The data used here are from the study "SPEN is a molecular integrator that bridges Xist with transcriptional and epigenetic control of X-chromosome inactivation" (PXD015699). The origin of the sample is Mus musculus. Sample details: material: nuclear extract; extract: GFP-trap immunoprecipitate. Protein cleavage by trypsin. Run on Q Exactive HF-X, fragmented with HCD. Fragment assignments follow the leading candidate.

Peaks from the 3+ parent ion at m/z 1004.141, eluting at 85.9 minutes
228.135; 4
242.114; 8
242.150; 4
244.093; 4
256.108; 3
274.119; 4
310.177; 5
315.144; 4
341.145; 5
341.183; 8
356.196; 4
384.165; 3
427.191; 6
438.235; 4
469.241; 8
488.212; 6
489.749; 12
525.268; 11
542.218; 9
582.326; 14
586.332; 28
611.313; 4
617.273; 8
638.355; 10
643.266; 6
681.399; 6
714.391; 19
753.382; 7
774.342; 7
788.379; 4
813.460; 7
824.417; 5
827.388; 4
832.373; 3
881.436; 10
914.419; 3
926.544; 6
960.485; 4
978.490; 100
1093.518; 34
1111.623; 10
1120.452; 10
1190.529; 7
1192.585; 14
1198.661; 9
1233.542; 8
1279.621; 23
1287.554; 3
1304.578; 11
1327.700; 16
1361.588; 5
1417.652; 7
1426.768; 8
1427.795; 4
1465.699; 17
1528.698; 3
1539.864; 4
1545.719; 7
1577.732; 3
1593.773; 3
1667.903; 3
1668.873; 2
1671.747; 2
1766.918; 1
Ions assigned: 978.490 y9+; 1093.518 y10+; 1279.621 y12+; 1465.699 y13+; 1192.585 y11+; 489.749 y9++; 1304.578 b12+; 525.268 y4+; 638.355 y5+; 881.436 y8+; 542.218 int. PSNQD; 1417.652 b13+; 1190.529 b11+; 753.382 y6+; 1545.719 b14+; 427.191 int. PSNQ; 643.266 int. PSNQDT; 488.212 int. WSVD; 824.417 y7+; 310.177 y2+; 341.145 int. DPGA; 960.485 y9-H2O+; 242.150 int. IQ; 788.379 y14-H2O++; 438.235 y3+; 274.119 int. WS; 827.388 b8+; 244.093 int. QD; 611.313 b6+; 356.196 int. NIQ; 228.135 int. NI; 315.144 int. QW; 1287.554 b12-NH3+; 1593.773 y14+; 1528.698 b14-NH3+; 914.419 b9+; 256.108 int. WS-H2O
Likeliest peptide: ALPSNQDTSFENIQWSVDPGADLSQYK, probability 99%
Formula: C132H196N34O47
Bond coverage: 18 of 26
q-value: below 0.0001
Organism: Mus musculus
Neutral mass: 3009.401 Da
Order not fixed by the main ion series: A1-Q6, D7-T8, F10-E11, Y26-K27